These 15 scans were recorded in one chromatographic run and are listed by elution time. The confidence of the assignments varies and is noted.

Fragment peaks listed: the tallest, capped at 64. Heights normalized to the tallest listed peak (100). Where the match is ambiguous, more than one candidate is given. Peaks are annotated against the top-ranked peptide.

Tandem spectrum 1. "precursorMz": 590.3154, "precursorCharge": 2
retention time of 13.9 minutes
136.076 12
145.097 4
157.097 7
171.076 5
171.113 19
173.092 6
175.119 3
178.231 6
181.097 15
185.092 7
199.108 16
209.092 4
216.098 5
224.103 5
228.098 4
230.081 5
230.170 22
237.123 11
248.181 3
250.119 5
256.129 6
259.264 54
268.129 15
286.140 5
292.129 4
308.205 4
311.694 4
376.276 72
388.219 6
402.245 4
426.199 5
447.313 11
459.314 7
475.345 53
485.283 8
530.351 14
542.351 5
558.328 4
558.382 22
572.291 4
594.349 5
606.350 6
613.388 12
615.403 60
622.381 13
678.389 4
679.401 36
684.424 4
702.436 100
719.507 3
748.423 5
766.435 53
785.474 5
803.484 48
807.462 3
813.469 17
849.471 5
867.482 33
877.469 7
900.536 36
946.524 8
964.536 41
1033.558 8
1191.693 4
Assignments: 376.276 [y_1], 475.345 [y_2], 622.381 [y_3], 679.401 [y_4], 766.435 [y_5], 867.482 [y_6], 964.536 [y_7], 216.098 [b_3], 558.382 [y_3-CH4SO], 615.403 [y_4-CH4SO], 702.436 [y_5-CH4SO], 748.423 [y_5-H2O], 803.484 [y_6-CH4SO], 849.471 [y_6-H2O], 900.536 [y_7-CH4SO], 946.524 [y_7-H2O], 1033.558 [y_8-H2O], 268.129 [internal SPT-H2O], 286.140 [internal SPT], 230.170 [tag ion]
Candidate: AGSPTSGM(+15.99)VK(+229.16), 99%
Calculated monoisotopic mass: 1178.6168 Da
Backbone bonds with an ion: 7 of 9
Protein match: Uncharacterized FAD-linked oxidoreductase YgaK (ygaK, Q796Y5)

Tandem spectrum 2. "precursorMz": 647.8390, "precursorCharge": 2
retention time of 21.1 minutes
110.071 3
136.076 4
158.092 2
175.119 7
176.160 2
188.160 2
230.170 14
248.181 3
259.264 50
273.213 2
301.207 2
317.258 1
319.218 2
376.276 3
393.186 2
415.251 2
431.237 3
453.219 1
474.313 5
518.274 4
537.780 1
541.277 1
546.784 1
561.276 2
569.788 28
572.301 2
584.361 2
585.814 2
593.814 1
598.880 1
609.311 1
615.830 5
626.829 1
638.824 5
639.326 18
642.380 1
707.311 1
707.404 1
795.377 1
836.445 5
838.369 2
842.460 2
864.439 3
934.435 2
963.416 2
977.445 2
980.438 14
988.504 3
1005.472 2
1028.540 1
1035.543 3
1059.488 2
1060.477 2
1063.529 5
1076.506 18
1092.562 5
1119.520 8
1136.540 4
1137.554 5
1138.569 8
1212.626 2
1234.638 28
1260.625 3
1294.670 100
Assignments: 175.119 [y_1], 431.237 [y_4], 301.207 [b_1], 415.251 [b_2], 642.380 [b_4], 864.439 [b_6], 1063.529 [b_8], 158.092 [y_1-NH3], 977.445 [y_9-NH3], 273.213 [a_1], 836.445 [a_6], 1035.543 [a_8], 639.326 [precursor-NH3 2+], 1294.670 [precursor], 230.170 [tag ion]
Candidate: (+229.16)-ANLNAEAQGR plus a sodium ion in place of a proton (+21.982 Da), site not determined, 40%; else anything else, 60%

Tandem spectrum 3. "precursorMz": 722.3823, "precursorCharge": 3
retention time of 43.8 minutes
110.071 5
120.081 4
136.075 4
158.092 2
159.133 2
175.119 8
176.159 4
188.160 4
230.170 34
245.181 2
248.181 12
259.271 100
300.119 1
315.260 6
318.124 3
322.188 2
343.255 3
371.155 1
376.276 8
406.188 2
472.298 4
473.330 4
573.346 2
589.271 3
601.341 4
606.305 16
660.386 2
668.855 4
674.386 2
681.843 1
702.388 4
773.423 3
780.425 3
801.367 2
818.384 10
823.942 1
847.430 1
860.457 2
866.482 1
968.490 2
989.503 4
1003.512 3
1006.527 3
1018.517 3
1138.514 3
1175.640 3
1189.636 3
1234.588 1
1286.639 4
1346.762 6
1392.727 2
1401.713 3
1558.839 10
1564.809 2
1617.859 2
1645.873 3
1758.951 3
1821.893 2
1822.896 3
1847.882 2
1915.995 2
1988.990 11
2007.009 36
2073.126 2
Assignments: 175.119 [y_1], 406.188 [y_3], 606.305 [y_5], 818.384 [y_7], 1175.640 [y_8], 1821.893 [y_14], 343.255 [b_1], 472.298 [b_2], 601.341 [b_3], 702.388 [b_4], 773.423 [b_5], 860.457 [b_6], 989.503 [b_7], 1346.762 [b_8], 1558.839 [b_10], 1645.873 [b_11], 1758.951 [b_12], 158.092 [y_1-NH3], 318.124 [y_2-NH3], 315.260 [a_1], 573.346 [a_3], 300.119 [internal PDS], 230.170 [tag ion], 1822.896 [y_14 13C]
Candidate: (+229.16)-LEETASEK(+229.16)PDSIAC(+57.02)R at M+1, 99%
Calculated monoisotopic mass: 2163.1247 Da
Backbone bonds with an ion: 12 of 14
Protein match: Long-chain-fatty-acid--CoA ligase (lcfB, O07610)

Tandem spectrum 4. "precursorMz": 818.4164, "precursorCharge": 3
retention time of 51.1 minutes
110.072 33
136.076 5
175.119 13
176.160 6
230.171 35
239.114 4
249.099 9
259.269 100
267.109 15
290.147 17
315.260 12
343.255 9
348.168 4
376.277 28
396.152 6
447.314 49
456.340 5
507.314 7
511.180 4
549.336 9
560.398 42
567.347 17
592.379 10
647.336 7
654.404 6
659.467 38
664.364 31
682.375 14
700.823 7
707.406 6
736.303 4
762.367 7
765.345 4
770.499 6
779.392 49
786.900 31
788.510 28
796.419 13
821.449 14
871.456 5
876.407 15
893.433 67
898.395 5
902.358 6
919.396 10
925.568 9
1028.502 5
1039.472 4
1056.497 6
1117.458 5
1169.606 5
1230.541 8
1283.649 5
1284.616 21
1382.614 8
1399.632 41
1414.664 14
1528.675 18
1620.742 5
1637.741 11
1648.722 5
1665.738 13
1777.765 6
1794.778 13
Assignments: 376.277 [y_1], 447.314 [y_2], 560.398 [y_3], 659.467 [y_4], 788.510 [y_5], 925.568 [y_6], 549.336 [b_2], 664.364 [b_3], 779.392 [b_4], 893.433 [b_5], 1056.497 [b_6], 1284.616 [b_8], 1399.632 [b_9], 1528.675 [b_10], 1665.738 [b_11], 1794.778 [b_12], 770.499 [y_5-H2O], 647.336 [b_3-NH3], 762.367 [b_4-NH3], 876.407 [b_5-NH3], 1382.614 [b_9-NH3], 1648.722 [b_11-NH3], 1777.765 [b_12-NH3], 1028.502 [a_6], 1637.741 [a_11], 239.114 [internal EH-CO], 249.099 [internal EH-H2O], 267.109 [internal EH], 396.152 [internal EHE], 511.180 [internal DEHE], 110.072 [Imm-H], 136.076 [Imm-Y], 230.171 [tag ion]
Candidate: (+229.16)-YRDN(+0.98)NYLDDEHEVIAK(+229.16), 98%
Calculated monoisotopic mass: 2452.2276 Da
Backbone bonds with an ion: 13 of 15
Protein match: Spore coat protein E (cotE, P14016)

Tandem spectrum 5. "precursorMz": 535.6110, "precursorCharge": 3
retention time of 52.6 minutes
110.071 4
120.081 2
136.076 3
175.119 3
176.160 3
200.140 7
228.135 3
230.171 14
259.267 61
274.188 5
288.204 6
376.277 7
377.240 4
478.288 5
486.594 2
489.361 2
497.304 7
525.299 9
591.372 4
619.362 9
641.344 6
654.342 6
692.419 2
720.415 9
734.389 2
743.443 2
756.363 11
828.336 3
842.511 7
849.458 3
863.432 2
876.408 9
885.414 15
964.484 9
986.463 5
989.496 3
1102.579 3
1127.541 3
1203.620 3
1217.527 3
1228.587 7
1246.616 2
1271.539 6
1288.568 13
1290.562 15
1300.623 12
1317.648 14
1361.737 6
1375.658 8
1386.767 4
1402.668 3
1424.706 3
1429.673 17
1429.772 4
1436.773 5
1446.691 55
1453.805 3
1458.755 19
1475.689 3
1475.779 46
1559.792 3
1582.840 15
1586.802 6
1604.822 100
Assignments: 641.344 [y_3], 885.414 [y_5], 1127.541 [y_7], 1228.587 [y_8], 377.240 [b_1], 478.288 [b_2], 591.372 [b_3], 720.415 [b_4], 849.458 [b_5], 964.484 [b_6], 692.419 [a_4], 1604.822 [precursor], 120.081 [Imm-F], 230.171 [tag ion]
Candidate: (+229.16)-FTLEEDK(+229.16)NE with a sodium ion in place of a proton (+21.982 Da); the site is not settled, 40%; else anything else, 60%

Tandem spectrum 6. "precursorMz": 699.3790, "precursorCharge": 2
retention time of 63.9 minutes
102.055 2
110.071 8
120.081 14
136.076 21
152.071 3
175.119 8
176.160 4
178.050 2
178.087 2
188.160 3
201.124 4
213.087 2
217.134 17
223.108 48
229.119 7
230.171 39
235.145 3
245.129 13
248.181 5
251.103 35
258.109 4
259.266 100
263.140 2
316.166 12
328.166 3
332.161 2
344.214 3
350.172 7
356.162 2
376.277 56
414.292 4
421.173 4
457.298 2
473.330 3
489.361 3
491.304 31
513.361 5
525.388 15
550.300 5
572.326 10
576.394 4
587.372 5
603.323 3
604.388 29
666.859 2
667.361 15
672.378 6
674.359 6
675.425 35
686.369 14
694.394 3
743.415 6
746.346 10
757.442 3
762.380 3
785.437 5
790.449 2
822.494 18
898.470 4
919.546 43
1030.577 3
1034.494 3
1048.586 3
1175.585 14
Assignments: 376.277 [y_1], 491.304 [y_2], 604.388 [y_3], 675.425 [y_4], 822.494 [y_5], 919.546 [y_6], 1048.586 [y_7], 251.103 [b_2], 350.172 [b_3], 1030.577 [y_7-H2O], 332.161 [b_3-H2O], 223.108 [a_2], 201.124 [internal VE-CO], 217.134 [internal PF-CO], 229.119 [internal VE], 235.145 [internal YV-CO], 245.129 [internal PF], 263.140 [internal YV], 316.166 [internal PFA], 102.055 [Imm-E], 120.081 [Imm-F], 136.076 [Imm-Y], 230.171 [tag ion]
Candidate: SYVEPFALDK(+229.16), 99%
Calculated monoisotopic mass: 1396.7441 Da
Backbone bonds with an ion: 8 of 9
Protein match: Putative NADP-dependent oxidoreductase YfmJ (yfmJ, O34812)

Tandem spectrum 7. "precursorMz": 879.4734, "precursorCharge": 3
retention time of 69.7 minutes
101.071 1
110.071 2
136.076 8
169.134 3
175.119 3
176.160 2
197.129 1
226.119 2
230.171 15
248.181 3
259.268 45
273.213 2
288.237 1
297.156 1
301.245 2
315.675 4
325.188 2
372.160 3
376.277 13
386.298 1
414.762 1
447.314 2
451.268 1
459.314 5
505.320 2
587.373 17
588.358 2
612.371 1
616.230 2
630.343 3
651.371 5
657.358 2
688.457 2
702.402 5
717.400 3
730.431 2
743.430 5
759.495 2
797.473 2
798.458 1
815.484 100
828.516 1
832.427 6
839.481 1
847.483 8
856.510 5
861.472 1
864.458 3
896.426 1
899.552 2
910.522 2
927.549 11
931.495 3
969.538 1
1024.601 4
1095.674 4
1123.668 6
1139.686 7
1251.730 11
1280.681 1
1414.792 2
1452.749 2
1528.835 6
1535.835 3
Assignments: 376.277 [y_1], 505.320 [y_2], 896.426 [y_5], 630.343 [b_3], 315.675 [b_3 2+], 743.430 [b_4], 856.510 [b_5], 927.549 [b_6], 1024.601 [b_7], 1123.668 [b_8], 1251.730 [b_9], 1414.792 [b_10], 1528.835 [b_11], 588.358 [y_3-CH4SO], 717.400 [y_4-CH4SO], 832.427 [y_5-CH4SO], 931.495 [y_6-CH4SO], 839.481 [b_5-NH3], 910.522 [b_6-NH3], 828.516 [a_5], 899.552 [a_6], 1095.674 [a_8], 325.188 [internal PVQ], 101.071 [Imm-Q], 136.076 [Imm-Y], 230.171 [tag ion]
Candidate: (+229.16)-REDLIAPVQYNLVN(+0.98)EM(+15.99)EK(+229.16), 95%
Calculated monoisotopic mass: 2635.3933 Da
Backbone bonds with an ion: 12 of 17
Protein match: Uncharacterized acyl--CoA ligase YtcI (ytcI, C0SPB0)

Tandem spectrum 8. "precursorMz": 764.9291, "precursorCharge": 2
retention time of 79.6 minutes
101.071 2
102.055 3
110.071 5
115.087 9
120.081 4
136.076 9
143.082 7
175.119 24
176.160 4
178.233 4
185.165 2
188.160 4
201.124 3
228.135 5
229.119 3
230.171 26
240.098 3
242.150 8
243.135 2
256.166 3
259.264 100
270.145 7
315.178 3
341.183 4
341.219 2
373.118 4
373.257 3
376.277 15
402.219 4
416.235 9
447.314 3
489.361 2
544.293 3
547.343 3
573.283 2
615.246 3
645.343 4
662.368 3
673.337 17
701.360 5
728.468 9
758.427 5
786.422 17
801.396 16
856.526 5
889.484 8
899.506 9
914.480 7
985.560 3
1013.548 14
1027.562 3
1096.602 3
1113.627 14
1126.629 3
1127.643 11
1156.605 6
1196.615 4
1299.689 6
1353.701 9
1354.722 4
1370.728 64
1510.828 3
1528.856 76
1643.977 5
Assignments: 175.119 [y_1], 373.257 [y_3], 728.468 [y_6], 1127.643 [y_11], 402.219 [b_2], 573.283 [b_5], 801.396 [b_7], 914.480 [b_8], 1027.562 [b_9], 1156.605 [b_10], 1528.856 [precursor], 102.055 [Imm-E], 230.171 [tag ion]
Candidate: (+229.16)-GDGGGIDLLEVVR, 85%; else anything else, 15%
Calculated monoisotopic mass: 1527.8460 Da
Backbone bonds with an ion: 7 of 12
Protein match: NAD-dependent malic enzyme 3 (malS, O34389)
Termini: one end was not made by the enzyme

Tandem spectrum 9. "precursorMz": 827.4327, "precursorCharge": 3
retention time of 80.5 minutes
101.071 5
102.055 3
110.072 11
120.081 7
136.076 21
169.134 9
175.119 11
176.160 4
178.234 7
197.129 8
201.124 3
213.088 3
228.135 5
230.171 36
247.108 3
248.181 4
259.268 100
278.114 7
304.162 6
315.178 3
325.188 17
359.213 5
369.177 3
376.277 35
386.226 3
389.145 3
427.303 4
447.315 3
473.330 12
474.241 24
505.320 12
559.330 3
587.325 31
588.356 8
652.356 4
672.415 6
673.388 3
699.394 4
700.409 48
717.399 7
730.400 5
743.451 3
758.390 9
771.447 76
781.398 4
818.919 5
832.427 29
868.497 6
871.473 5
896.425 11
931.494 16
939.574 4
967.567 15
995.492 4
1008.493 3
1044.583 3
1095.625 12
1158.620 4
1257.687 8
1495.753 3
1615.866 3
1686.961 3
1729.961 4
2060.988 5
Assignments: 376.277 [y_1], 505.320 [y_2], 652.356 [y_3], 781.398 [y_4], 896.425 [y_5], 995.492 [y_6], 359.213 [b_1], 474.241 [b_2], 587.325 [b_3], 700.409 [b_4], 771.447 [b_5], 868.497 [b_6], 967.567 [b_7], 1095.625 [b_8], 588.356 [y_3-CH4SO], 717.399 [y_4-CH4SO], 832.427 [y_5-CH4SO], 931.494 [y_6-CH4SO], 1044.583 [y_7-CH4SO], 1158.620 [y_8-CH4SO], 559.330 [a_3], 672.415 [a_4], 743.451 [a_5], 939.574 [a_7], 169.134 [internal PV-CO], 197.129 [internal PV], 228.135 [internal VQ], 278.114 [internal YN], 325.188 [internal PVQ], 101.071 [Imm-Q], 102.055 [Imm-E], 136.076 [Imm-Y], 230.171 [tag ion]
Candidate: (+229.16)-EDLIAPVQYNLVN(+0.98)EM(+15.99)EK(+229.16), 90%
Calculated monoisotopic mass: 2479.2922 Da
Backbone bonds with an ion: 14 of 16
Protein match: Uncharacterized acyl--CoA ligase YtcI (ytcI, C0SPB0)

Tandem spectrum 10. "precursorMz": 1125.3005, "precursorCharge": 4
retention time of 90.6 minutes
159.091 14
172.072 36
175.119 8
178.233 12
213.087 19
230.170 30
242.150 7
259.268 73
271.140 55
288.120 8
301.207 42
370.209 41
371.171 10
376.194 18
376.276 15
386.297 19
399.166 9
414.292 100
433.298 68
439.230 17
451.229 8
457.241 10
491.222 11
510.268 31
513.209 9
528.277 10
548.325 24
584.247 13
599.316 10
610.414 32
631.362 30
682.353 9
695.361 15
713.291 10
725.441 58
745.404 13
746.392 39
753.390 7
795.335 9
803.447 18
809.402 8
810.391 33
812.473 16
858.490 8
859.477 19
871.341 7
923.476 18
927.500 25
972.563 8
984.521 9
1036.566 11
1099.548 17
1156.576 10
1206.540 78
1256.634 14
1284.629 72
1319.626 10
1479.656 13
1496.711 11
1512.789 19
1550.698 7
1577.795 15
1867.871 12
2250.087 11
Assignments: 376.276 [y_1], 433.298 [y_2], 548.325 [y_3], 695.361 [y_4], 810.391 [y_5], 923.476 [y_6], 1036.566 [y_7], 301.207 [b_1], 414.292 [b_2], 610.414 [b_4], 725.441 [b_5], 812.473 [b_6], 927.500 [b_7], 984.521 [b_8], 1099.548 [b_9], 1156.576 [b_10], 1284.629 [b_11], 1496.711 [b_13], 1867.871 [b_16], 631.362 [y_4-CH4SO], 746.392 [y_5-CH4SO], 859.477 [y_6-CH4SO], 972.563 [y_7-CH4SO], 510.268 [y_7-NH3 2+], 1512.789 [y_14-CH4SO], 386.297 [a_2], 1256.634 [a_11], 172.072 [internal GN], 213.087 [internal PD], 242.150 [internal LQ], 288.120 [internal TDA], 370.209 [internal AAIN], 399.166 [internal PDW], 513.209 [internal PDWN], 584.247 [internal PDWNA], 713.291 [internal PDWNAE], 159.091 [Imm-W], 230.170 [tag ion]
Candidate: (+229.16)-AIPVDSN(+0.98)GDGQPDWNAEVLQTDAAINPGNSGGALLN(+0.98)M(+15.99)DGK(+229.16), 90%
Calculated monoisotopic mass: 4497.1648 Da
Backbone bonds with an ion: 19 of 39
Protein match: Uncharacterized serine protease YyxA (yyxA, P39668)

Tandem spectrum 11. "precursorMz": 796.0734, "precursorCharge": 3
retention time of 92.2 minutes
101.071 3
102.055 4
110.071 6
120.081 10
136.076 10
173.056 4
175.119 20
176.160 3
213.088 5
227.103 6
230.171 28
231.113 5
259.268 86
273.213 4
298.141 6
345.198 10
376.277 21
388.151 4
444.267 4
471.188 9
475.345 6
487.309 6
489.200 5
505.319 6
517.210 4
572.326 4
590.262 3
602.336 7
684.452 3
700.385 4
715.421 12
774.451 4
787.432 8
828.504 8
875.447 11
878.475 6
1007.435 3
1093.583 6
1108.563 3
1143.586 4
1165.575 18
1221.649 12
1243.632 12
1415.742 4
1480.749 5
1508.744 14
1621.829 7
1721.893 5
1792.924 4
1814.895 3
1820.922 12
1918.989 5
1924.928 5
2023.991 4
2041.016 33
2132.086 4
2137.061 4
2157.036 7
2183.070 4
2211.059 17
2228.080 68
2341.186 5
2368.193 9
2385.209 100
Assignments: 175.119 [y_1], 878.475 [y_7], 1108.563 [y_9], 1221.649 [y_10], 1814.895 [y_15], 345.198 [b_1], 444.267 [b_2], 572.326 [b_3], 700.385 [b_4], 1165.575 [b_8], 1508.744 [b_11], 1621.829 [b_12], 1820.922 [b_14], 1924.928 [y_16-H2O], 1480.749 [a_11], 1792.924 [a_14], 101.071 [Imm-Q], 102.055 [Imm-E], 136.076 [Imm-Y], 230.171 [tag ion]
Candidate: (+229.16)-DVQQSIQDLTELQAVYER plus a sodium ion in place of a proton (+21.982 Da), site not determined, 90%
Protein match: Spore coat protein F-like protein YraG (yraG, O07919)

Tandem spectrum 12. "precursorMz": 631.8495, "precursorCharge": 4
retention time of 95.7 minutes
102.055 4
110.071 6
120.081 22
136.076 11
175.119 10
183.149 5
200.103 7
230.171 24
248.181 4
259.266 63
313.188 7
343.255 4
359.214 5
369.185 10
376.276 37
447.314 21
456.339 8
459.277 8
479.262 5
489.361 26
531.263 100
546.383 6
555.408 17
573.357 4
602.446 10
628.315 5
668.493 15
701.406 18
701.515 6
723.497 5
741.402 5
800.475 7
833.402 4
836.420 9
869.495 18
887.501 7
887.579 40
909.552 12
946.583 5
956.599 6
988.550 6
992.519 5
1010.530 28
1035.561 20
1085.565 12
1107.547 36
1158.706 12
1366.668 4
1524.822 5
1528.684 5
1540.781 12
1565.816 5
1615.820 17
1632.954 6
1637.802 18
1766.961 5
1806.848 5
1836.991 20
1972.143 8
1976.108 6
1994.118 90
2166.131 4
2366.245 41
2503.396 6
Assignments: 376.276 [y_1], 489.361 [y_2], 602.446 [y_3], 701.515 [y_4], 887.579 [y_6], 1158.706 [y_8], 1632.954 [y_12], 1994.118 [y_15], 359.214 [b_1], 531.263 [b_3], 628.315 [b_4], 741.402 [b_5], 1366.668 [b_10], 1637.802 [b_12], 1766.961 [y_13-NH3], 1976.108 [y_15-H2O], 988.550 [y_15-H2O 2+], 1806.848 [b_14-NH3], 102.055 [Imm-E], 120.081 [Imm-F], 230.171 [tag ion]
Candidate: (+229.16)-EGDPLEIFVDRDGEVILK(+229.16) with a sodium ion in place of a proton (+21.982 Da) (unlocalised), 90%
Protein match: Stage V sporulation protein T (spoVT, P37554)

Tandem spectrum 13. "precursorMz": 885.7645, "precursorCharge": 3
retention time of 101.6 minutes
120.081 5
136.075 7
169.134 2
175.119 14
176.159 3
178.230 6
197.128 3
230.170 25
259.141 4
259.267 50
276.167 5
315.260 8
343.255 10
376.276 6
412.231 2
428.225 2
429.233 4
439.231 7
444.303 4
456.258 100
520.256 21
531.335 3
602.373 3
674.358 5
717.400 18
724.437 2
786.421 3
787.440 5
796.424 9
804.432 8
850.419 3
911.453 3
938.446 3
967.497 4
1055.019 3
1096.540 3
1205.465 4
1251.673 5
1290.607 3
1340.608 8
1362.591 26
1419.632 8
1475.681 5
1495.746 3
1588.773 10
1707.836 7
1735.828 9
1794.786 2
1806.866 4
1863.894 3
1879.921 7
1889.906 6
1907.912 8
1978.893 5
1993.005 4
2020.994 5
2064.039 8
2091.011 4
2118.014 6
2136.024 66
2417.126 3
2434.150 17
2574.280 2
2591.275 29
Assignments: 175.119 [y_1], 276.167 [y_2], 520.256 [y_4], 343.255 [b_1], 444.303 [b_2], 531.335 [b_3], 602.373 [b_4], 717.400 [b_5], 804.432 [b_6], 967.497 [b_7], 1096.540 [b_8], 1362.591 [b_10], 1475.681 [b_11], 1588.773 [b_12], 1735.828 [b_13], 1806.866 [b_14], 1907.912 [b_15], 2020.994 [b_16], 2136.024 [b_17], 259.141 [y_2-NH3], 456.258 [y_4-CH4SO], 1495.746 [y_13-CH4SO], 786.421 [b_6-H2O], 1889.906 [b_15-H2O], 2118.014 [b_17-H2O], 315.260 [a_1], 1707.836 [a_13], 1879.921 [a_15], 1993.005 [a_16], 120.081 [Imm-F], 136.075 [Imm-Y], 230.170 [tag ion]
Candidate: (+229.16)-LTSADSYEEDLLFATLDPM(+15.99)TR plus a sodium ion in place of a proton (+21.982 Da), site not determined, 85%; else anything else, 15%
Protein match: GTPase HflX (hflX, P94478)

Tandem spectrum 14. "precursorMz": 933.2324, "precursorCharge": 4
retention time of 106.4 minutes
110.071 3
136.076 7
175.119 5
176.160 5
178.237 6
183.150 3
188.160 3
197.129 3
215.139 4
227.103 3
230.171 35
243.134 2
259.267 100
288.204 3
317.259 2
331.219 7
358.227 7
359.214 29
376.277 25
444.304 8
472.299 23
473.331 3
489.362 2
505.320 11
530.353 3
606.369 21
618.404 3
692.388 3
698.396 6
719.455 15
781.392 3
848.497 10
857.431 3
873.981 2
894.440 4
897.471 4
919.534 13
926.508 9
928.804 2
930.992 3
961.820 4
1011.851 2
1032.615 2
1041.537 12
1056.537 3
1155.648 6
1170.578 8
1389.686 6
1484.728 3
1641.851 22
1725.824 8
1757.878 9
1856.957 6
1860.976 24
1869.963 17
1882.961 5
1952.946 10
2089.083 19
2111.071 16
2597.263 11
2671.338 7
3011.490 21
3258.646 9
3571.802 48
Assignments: 376.277 [y_1], 505.320 [y_2], 606.369 [y_3], 719.455 [y_4], 848.497 [y_5], 919.534 [y_6], 1032.615 [y_7], 692.388 [y_10 2+], 1641.851 [y_12], 1869.963 [y_14], 3258.646 [y_24], 359.214 [b_1], 472.299 [b_2], 698.396 [b_4], 926.508 [b_6], 1041.537 [b_7], 1170.578 [b_8], 1860.976 [b_12], 930.992 [b_12 2+], 2089.083 [b_14], 2597.263 [b_18], 3011.490 [b_22], 331.219 [a_1], 444.304 [a_2], 197.129 [internal TL-H2O], 215.139 [internal TL], 227.103 [internal PE], 243.134 [internal EL], 230.171 [tag ion]
Candidate: (+229.16)-ELPELDDEFAK(+229.16)DIDEEVETLAELTEK(+229.16) with a sodium ion in place of a proton (+21.982 Da); the site is not settled, 90%
Protein match: Trigger factor (tig, P80698)

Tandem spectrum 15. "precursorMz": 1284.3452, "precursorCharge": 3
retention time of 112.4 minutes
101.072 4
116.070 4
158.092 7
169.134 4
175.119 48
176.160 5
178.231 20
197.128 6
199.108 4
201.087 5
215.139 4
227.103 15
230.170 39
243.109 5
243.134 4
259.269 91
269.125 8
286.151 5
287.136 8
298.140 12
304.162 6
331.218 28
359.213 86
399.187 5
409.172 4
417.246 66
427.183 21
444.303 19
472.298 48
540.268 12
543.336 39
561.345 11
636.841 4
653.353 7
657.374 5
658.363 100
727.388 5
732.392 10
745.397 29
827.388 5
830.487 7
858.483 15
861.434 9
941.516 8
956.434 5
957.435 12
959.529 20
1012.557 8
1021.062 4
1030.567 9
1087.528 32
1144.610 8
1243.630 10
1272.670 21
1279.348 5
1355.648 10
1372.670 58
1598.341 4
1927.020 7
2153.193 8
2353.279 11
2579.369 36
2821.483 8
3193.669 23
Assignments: 175.119 [y_1], 304.162 [y_2], 417.246 [y_3], 732.392 [y_6], 861.434 [y_7], 1087.528 [y_9], 1243.630 [y_10], 1372.670 [y_11], 359.213 [b_1], 472.298 [b_2], 543.336 [b_3], 658.363 [b_4], 745.397 [b_5], 858.483 [b_6], 959.529 [b_7], 1030.567 [b_8], 1144.610 [b_9], 1272.670 [b_10], 158.092 [y_1-NH3], 286.151 [y_2-H2O], 287.136 [y_2-NH3], 1355.648 [y_11-NH3], 727.388 [b_5-H2O], 941.516 [b_7-H2O], 1012.557 [b_8-H2O], 331.218 [a_1], 444.303 [a_2], 830.487 [a_6], 197.128 [internal IT-H2O], 199.108 [internal PE-CO], 201.087 [internal EA], 215.139 [internal IT], 227.103 [internal PE], 243.109 [internal NQ], 243.134 [internal EL], 298.140 [internal PEA], 427.183 [internal PEAE], 540.268 [internal PEAEL], 653.353 [internal PEAELI], 101.072 [Imm-Q], 230.170 [tag ion]
Candidate: (+229.16)-EIAN(+0.98)SITANQPEAELIVLLIDERPEEVTDIER at M+1, 90%
Calculated monoisotopic mass: 3849.0098 Da
Backbone bonds with an ion: 18 of 31
Protein match: Transcription termination factor Rho (rho, Q03222)

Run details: The specimen is from Bacillus subtilis PY79. Sample details: strain: PY79; material: mature spores; extract: high pH reversed-phase peptide fraction; fraction: 2. The digest was prepared with trypsin. Instrument: Orbitrap Fusion.